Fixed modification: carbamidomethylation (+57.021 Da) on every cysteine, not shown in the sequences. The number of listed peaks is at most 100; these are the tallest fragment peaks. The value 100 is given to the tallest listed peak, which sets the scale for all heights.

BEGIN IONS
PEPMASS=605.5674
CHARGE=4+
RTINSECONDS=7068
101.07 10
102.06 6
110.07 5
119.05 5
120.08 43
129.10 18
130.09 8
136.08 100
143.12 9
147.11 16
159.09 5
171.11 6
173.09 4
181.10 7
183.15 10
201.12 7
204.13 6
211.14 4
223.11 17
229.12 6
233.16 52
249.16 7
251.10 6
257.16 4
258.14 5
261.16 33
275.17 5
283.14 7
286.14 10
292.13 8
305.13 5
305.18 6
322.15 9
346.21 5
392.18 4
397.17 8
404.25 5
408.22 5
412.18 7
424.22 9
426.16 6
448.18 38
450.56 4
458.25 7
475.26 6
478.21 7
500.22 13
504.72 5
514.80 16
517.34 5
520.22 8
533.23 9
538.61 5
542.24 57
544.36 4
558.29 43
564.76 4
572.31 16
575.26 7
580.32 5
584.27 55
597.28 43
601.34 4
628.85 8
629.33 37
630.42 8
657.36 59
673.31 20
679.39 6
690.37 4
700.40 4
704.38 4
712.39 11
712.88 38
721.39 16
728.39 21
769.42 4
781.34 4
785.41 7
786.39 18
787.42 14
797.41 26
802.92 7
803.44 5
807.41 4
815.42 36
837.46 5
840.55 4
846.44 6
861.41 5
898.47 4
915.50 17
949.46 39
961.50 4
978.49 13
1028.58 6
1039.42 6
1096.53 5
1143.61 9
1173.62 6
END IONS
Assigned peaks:
- 101.07: immonium Q
- 102.06: immonium E
- 129.10: y1-H2O
- 130.09: y1-NH3
- 136.08: immonium Y
- 147.11: y1
- 257.16: y2-H2O
- 258.14: y2-NH3
- 275.17: y2
- 286.14: int(GLD)
- 408.22: b7^2+
- 458.25: y7^2+
- 514.80: y8^2+
- 544.36: y4
- 572.31: y9^2+
- 628.85: y10^2+
- 629.33: b5
- 657.36: y11^2+
- 700.40: a6
- 712.39: y12-H2O^2+
- 712.88: y12-NH3^2+
- 721.39: y12^2+
- 728.39: b6
- 769.42: y6-NH3
- 797.41: b7-H2O
- 802.92: y13^2+
- 815.42: b7
- 846.44: y14^2+
- 898.47: y7-NH3
- 915.50: y7
- 978.49: b8
- 1028.58: y8
- 1143.61: y9
Best candidate: TERLEVSYQGLDIENQRLQK
Certainty: 0.99
Mods: none | Chemical formula: C103H171N31O36 | Monoisotopic mass: 2418.2503 Da | Error: -4.0 ppm | Share of listed intensity explained: 41% | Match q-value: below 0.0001 | Order not fixed by the main ion series: T1-E5, E14-Q16, R17-L18

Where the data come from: Sample origin: Homo sapiens. Conditions of this sample: material: brain; extract: sarkosyl-insoluble fraction; clinical group: Parkinson's disease; method: label-free LC-MS/MS, Q Exactive Plus. The digest was prepared with trypsin. Note that fragmentation was by HCD.